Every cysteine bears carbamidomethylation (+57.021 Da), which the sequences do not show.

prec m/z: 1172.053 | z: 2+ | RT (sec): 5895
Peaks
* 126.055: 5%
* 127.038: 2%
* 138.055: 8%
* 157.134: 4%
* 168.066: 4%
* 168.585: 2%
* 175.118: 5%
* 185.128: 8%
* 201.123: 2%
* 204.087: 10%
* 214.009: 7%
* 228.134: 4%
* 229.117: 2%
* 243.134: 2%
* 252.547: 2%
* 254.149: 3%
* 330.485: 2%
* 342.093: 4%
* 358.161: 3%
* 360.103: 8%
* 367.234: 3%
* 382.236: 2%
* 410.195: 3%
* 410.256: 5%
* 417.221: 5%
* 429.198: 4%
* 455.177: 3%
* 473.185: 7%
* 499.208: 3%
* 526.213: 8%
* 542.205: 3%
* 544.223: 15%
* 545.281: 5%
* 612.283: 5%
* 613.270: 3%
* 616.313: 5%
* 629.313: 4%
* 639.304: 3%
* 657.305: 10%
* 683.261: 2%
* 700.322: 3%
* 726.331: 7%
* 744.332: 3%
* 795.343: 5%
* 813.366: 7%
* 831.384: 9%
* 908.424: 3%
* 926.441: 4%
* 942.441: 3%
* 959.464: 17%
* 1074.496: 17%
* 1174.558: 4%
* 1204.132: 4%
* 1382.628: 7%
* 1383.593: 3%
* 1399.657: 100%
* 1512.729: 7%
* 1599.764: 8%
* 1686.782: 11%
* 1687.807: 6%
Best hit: ALEDDISSLPEVDQNTAQNGAR, probability 0.99
Modified residues: none; Bond coverage: 14 of 21; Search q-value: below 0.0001; Observed mass: 2342.091 Da
Assigned peaks: 157.134 a2, 175.118 y1, 185.128 b2, 201.123 internal-IS, 229.117 internal-DI, 243.134 internal-LE, 342.093 internal-EDD-H2O, 358.161 internal-LED, 360.103 internal-EDD, 417.221 y4, 429.198 b4, 473.185 internal-LEDD, 526.213 b5-H2O, 544.223 b5, 545.281 y5, 616.313 y6, 629.313 a6, 639.304 b6-H2O, 657.305 b6, 700.322 y13++, 726.331 b7-H2O, 744.332 b7, 813.366 b8-H2O, 831.384 b8, 926.441 b9-H2O, 942.441 y9-NH3, 959.464 y9, 1074.496 y10, 1382.628 y13-NH3, 1399.657 y13, 1512.729 b14, 1599.764 y15, 1686.782 y16

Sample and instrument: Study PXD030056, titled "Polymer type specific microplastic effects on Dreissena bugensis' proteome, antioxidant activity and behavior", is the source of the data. Organism(s): Dreissena rostriformis bugensis. Experimental condition: material: digestive gland. Proteins were proteolysed with trypsin. Instrument | Q Exactive HF-X.